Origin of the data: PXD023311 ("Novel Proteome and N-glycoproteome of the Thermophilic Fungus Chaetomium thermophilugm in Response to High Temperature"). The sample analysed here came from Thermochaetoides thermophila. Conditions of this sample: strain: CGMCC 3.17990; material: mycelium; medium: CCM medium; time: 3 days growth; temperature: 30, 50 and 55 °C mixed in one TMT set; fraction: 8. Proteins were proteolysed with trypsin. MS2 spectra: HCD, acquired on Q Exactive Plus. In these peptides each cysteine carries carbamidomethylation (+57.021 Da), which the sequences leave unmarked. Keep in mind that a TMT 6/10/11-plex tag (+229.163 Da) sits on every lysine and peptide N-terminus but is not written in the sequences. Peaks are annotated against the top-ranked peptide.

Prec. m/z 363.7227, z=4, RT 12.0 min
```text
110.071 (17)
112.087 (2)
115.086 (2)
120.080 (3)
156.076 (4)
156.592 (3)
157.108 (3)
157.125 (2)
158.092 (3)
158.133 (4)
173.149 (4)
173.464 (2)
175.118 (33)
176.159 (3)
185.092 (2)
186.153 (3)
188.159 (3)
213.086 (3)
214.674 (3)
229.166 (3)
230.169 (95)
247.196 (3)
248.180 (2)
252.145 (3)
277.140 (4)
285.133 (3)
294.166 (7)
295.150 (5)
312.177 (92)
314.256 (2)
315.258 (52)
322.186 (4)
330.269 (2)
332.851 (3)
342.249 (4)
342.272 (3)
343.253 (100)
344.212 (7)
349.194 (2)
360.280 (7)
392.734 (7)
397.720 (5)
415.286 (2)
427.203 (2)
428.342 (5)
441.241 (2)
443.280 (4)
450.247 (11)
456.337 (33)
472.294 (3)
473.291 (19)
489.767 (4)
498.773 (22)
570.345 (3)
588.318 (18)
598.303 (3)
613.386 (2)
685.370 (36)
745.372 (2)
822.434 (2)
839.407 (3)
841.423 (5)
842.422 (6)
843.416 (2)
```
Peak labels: 175.118 y(1), 312.177 y(2), 156.592 y(2)++, 427.203 y(3), 392.734 y(4)++, 450.247 y(5)++, 498.773 y(6)++, 332.851 y(6)+++, 343.253 b(1), 456.337 b(2), 157.108 y(1)-H2O, 158.092 y(1)-NH3, 294.166 y(2)-H2O, 295.150 y(2)-NH3, 441.241 y(5)-H2O++, 489.767 y(6)-H2O++, 315.258 a(1), 428.342 a(2), 185.092 PD-CO internal, 213.086 PD internal, 473.291 DK internal, 570.345 PDK internal, 588.318 DKN(deam) internal, 685.370 PDKN(deam) internal, 110.071 H immonium, 112.087 R-NH3 immonium, 230.169 tag ion
Rank 1: IIPDKN(deam)HR
Assignment confidence: 99%
PTMs: deamidation on N6; Chemical formula: C59[13C]8H112N16[15N]2O17; Precursor error: -3.1 ppm; Bonds covered: 7 of 7; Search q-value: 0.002; Protein: Putative polyadenylated RNA protein (CTHT_0071140, G0SFK3); Organism: Chaetomium thermophilum